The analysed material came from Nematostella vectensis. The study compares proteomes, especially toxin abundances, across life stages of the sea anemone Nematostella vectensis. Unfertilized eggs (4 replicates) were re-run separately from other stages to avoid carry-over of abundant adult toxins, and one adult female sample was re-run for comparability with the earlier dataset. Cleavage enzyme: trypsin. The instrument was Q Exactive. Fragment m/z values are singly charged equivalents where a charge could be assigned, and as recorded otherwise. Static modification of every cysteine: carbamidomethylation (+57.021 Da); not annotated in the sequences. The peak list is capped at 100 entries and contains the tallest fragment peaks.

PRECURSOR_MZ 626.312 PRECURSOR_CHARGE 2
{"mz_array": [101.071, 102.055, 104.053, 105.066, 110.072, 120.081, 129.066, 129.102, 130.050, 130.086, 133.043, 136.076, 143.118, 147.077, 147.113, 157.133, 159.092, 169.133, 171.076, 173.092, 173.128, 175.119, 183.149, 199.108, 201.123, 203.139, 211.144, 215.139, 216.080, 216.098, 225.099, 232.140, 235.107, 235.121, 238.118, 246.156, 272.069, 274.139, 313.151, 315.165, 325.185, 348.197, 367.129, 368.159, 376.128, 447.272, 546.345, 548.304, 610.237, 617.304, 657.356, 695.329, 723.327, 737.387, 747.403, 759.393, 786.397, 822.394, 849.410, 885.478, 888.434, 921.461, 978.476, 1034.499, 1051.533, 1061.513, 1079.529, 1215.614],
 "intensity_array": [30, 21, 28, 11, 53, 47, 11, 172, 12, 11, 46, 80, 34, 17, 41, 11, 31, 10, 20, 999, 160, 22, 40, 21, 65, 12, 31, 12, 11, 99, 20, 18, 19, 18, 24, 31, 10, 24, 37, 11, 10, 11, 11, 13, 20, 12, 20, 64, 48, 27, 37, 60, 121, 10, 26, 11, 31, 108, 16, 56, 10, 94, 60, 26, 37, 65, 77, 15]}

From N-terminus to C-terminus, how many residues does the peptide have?
12 residues.

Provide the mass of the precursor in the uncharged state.
From (m/z − 1.00728) × 2 we get 1250.609 Da.

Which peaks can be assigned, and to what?
y2 = 173.092 | y3 = 274.139 | b2 = 216.098 | b3 = 376.128 | b5 = 610.237 | b6 = 723.327 | b7 = 822.394 | b8 = 921.461 | b9 = 978.476 | b10 = 1079.529 | y4-H2O = 313.151 | b10-H2O = 1061.513 | a6 = 695.329 | a10 = 1051.533 | parent-H2O 2+ = 617.304 | internal TP = 199.108 | internal PH = 235.121 | internal PHIV = 447.272 | H immonium = 110.072 | C(cam) immonium = 133.043

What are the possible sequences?
TNCPHIVVGTPG (99%)